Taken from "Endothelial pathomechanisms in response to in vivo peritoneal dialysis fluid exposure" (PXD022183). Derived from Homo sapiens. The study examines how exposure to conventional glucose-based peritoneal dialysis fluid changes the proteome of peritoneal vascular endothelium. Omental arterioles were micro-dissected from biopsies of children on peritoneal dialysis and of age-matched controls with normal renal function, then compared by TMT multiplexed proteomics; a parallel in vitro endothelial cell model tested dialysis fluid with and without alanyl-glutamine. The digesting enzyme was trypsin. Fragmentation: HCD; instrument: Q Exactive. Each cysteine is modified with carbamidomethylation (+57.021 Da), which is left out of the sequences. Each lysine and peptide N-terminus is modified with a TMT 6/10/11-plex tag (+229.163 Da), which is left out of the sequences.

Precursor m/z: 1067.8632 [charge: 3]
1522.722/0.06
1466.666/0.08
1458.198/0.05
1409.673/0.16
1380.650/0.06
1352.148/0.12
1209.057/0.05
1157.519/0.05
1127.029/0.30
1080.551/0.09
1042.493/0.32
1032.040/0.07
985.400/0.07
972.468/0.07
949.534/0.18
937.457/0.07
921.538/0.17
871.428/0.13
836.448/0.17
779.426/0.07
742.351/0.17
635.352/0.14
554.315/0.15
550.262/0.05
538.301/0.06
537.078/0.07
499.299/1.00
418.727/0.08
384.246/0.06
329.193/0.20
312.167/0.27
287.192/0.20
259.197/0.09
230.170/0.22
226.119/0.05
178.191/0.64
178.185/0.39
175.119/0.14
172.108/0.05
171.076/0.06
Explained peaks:
499.30,y5
1042.49,y11
1127.03,y24 2+
312.17,y3-NH3
230.17,whole tag
329.19,y3
287.19,b1
949.53,b8
742.35,y15 2+
836.45,b7
921.54,a8
1409.67,y30 2+
554.32,b4
175.12,y1
871.43,y9
1352.15,b27 2+
259.20,a1
1080.55,b21 2+
1466.67,y15-NH3
779.43,b6
972.47,y31 3+
1380.65,b28 2+
384.25,b2
171.08,int. P[Oxidation]G
1157.52,y12
1458.20,y31 2+
226.12,int. PQ
550.26,int. PP[Oxidation]GPQG
First choice: GPP[Oxidation]GPQGLP[Oxidation]GLAGTAGEP[Oxidation]GRDGNP[Oxidation]GSDGLPGR
Posterior probability: 0.40
Competing matches: anything else, probability 0.60
Precursor neutral mass: 3200.568 Da